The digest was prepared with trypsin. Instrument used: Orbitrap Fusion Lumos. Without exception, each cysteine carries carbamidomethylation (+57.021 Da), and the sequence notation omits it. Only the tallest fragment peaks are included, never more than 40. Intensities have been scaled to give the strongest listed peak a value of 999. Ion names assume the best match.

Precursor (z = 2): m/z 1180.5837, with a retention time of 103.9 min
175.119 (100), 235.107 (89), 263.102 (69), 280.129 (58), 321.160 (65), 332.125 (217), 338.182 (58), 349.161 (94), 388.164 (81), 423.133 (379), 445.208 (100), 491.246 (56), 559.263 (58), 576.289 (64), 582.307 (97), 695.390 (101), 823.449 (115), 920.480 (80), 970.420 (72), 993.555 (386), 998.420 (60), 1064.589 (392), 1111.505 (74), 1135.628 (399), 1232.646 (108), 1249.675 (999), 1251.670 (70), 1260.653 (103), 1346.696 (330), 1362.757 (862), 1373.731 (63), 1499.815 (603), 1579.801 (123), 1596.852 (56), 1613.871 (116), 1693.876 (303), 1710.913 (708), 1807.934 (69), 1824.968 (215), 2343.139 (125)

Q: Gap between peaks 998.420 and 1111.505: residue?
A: Subtraction gives 113.085, which matches the residue mass of leucine or isoleucine (L/I) (113.084).

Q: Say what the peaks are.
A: 175.119 -> y1 +R, 338.182 -> y2 +Y, 582.307 -> y4 +ML, 695.390 -> y5 +L, 823.449 -> y6 +Q, 993.555 -> y8 +GL, 1064.589 -> y9 +A, 1135.628 -> y10 +A, 1249.675 -> y11 +N, 1362.757 -> y12 +L, 1499.815 -> y13 +H, 1613.871 -> y14 +N, 1710.913 -> y15 +P, 1824.968 -> y16 +N, 263.102 -> b2 +DF, 423.133 -> b3 +C, 998.420 -> b8, 1111.505 -> b9 +L, 321.160 -> y2-NH3, 1232.646 -> y11-NH3, 1693.876 -> y15-NH3, 1807.934 -> y16-NH3, 235.107 -> a2, 970.420 -> a8, 349.161 -> internal-PNH, 388.164 -> internal-CLN, 576.289 -> internal-PNHLN

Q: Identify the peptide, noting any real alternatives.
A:
1) DFCLNPNHLNAAGLQLMLYR | 99%